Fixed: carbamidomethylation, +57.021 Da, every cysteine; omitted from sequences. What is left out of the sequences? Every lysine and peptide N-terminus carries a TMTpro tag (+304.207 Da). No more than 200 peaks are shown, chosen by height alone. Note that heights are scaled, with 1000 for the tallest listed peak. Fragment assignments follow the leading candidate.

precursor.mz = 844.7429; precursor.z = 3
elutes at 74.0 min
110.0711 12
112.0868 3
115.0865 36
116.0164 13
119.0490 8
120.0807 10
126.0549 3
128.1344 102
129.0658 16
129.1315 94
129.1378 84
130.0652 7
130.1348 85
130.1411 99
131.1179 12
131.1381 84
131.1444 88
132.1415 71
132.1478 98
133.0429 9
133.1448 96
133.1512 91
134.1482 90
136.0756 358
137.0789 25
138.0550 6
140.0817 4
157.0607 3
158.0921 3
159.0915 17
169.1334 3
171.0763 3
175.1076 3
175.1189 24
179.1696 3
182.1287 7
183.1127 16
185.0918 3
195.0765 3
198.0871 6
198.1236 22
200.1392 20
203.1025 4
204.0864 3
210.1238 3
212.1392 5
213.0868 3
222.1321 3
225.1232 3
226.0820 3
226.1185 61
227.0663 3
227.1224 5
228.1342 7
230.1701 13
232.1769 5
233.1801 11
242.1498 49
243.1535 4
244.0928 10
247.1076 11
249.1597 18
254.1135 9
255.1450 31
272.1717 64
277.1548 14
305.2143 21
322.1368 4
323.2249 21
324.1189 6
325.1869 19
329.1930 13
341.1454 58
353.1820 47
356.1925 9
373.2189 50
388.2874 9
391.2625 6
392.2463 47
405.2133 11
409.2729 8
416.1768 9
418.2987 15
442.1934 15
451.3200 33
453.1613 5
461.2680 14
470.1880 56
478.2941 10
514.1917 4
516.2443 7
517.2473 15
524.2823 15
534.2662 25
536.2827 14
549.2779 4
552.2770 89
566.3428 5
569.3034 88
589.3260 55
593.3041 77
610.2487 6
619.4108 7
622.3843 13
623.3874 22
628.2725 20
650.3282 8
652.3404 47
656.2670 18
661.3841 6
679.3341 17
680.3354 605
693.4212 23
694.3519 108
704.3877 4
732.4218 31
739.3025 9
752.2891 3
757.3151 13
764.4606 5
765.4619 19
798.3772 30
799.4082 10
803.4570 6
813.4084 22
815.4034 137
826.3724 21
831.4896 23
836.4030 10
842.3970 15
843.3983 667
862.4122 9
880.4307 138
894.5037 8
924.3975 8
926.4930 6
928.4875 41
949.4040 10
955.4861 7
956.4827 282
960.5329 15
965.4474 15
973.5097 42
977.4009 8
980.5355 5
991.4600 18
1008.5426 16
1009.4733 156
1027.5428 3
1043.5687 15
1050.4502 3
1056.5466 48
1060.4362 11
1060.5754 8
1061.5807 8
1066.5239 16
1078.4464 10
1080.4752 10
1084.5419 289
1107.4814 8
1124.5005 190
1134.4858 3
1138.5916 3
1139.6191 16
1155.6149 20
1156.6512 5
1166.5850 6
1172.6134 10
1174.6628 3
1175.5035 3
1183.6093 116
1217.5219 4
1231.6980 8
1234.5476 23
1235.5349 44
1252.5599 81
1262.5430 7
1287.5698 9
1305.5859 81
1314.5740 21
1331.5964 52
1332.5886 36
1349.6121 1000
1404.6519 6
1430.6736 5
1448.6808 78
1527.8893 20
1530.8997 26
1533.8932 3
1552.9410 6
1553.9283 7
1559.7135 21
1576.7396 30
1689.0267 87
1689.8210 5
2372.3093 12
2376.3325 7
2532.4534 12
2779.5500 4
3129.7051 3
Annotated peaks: imm. R-NH3 (112.09) | reporter (128.13) | reporter (129.13) | reporter (129.14) | reporter (130.13) | reporter (130.14) | reporter (131.14) | reporter (131.14) | reporter (132.14) | reporter (132.15) | imm. C(cam) (133.04) | reporter (133.14) | reporter (133.15) | reporter (134.15) | imm. Y (136.08) | imm. Y isotope (137.08) | y1-NH3 (158.09) | imm. W (159.09) | y1 (175.12) | internal-PQ-CO (198.12) | internal-QV-CO (200.14) | internal-PQ (226.12) | internal-PQ isotope (227.12) | internal-QV (228.13) | internal-LQ (242.15) | internal-LQ isotope (243.15) | internal-QD (244.09) | internal-YL-CO (249.16) | y2-NH3 (255.15) | y2 (272.17) | internal-YL (277.15) | cleaved tag (305.21) | internal-TGY (322.14) | internal-QVP (325.19) | internal-PQD (341.15) | y3-NH3 (356.19) | y3 (373.22) | b1 (392.25) | internal-QYL (405.21) | internal-PQDE (470.19) | a2 (524.28) | b2-H2O (534.27) | y4 (536.28) | b2 (552.28) | y5 (593.30) | a3 (652.34) | internal-PQDEW (656.27) | b3 (680.34) | y6 (694.35) | internal-PQDEWT (757.32) | b4-NH3 (826.37) | y14-H2O++ (836.40) | y7-H2O (862.41) | y7 (880.43) | a5 (928.49) | b5 (956.48) | y8-H2O (991.46) | y8 (1009.47) | a6 (1056.55) | b6-H2O (1066.52) | b6 (1084.54) | y9-NH3 (1107.48) | y9 (1124.50) | a7 (1155.61) | b7-NH3 (1166.59) | b7 (1183.61) | y10-H2O (1234.55) | y10-NH3 (1235.53) | y10 (1252.56) | y11-H2O (1331.60) | y11-H2O isotope (1332.59) | y11 (1349.61) | y12-H2O (1430.67) | y12 (1448.68) | y13-NH3 (1559.71) | y13 (1576.74) | y14 (1689.82)
ID: SCQYLQVPQDEWTGYTPR
Estimated confidence: 0.99
Calculated mass: 2531.2076 Da
Matched intensity: 72%
Source protein: Disks large-associated protein 1 (Dlgap1, P97836)
Residues: 320-337
Organism: Rattus norvegicus
Stretches of unproven order: none

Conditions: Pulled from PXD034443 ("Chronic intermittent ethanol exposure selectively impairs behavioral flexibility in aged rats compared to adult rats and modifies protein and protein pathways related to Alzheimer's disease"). Material from Rattus norvegicus was analysed. Experimental condition: material: hippocampus; time: aged (70 weeks old at start); tmt mix: ethanol gavage and water gavage rats; fraction: 21. Peptides were produced with trypsin as the protease. MS instrument: Q Exactive HF.